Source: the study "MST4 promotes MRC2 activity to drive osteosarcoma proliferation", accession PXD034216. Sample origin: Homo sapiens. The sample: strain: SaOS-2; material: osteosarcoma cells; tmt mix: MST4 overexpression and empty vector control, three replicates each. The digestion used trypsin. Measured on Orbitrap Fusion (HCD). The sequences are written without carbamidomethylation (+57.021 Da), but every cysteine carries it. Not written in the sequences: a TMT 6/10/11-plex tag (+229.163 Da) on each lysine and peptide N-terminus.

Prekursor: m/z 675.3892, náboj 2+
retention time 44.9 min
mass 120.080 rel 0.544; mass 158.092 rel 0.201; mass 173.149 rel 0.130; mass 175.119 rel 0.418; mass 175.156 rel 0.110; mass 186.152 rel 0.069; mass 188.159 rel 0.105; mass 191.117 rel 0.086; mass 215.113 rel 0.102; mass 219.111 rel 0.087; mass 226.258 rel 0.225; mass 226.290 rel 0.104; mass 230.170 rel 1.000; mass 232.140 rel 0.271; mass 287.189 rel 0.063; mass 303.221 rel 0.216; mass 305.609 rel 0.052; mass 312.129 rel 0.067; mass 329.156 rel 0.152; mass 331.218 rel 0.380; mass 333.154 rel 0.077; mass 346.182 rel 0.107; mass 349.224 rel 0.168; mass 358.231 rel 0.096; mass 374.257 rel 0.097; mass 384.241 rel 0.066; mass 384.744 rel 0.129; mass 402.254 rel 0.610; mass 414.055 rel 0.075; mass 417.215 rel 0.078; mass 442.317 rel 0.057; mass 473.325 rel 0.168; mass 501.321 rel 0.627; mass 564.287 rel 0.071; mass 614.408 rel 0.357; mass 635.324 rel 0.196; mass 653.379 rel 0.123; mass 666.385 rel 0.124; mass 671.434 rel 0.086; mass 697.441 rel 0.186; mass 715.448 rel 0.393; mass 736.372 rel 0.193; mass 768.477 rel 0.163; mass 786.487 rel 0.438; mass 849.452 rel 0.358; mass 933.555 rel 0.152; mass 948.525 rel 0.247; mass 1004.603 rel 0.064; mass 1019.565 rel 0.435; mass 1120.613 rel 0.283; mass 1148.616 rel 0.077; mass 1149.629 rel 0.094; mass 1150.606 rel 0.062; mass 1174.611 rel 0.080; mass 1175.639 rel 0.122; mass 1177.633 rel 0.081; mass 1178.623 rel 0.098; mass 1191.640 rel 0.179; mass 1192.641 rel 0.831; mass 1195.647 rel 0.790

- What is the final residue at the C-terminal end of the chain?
  Arginine (R)

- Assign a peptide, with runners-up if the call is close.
  TAVLTAFANGR [very strong]

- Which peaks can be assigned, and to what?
  175.119,y1
232.140,y2
346.182,y3
417.215,y4
564.287,y5
635.324,y6
736.372,y7
849.452,y8
948.525,y9
1019.565,y10
331.218,b1
402.254,b2
501.321,b3
614.408,b4
715.448,b5
786.487,b6
933.555,b7
1004.603,b8
158.092,y1-NH3
215.113,y2-NH3
329.156,y3-NH3
384.241,b2-H2O
697.441,b5-H2O
768.477,b6-H2O
303.221,a1
374.257,a2
473.325,a3
666.385,precursor-H2O(2+)
191.117,int AF-CO
219.111,int AF
333.154,int FAN
120.080,immonium F
230.170,tag ion

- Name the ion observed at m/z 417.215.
  The peak at m/z 417.215 is the ion y4, which here means the last 4 residues (ANGR), charge 1+.

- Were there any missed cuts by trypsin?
  None present.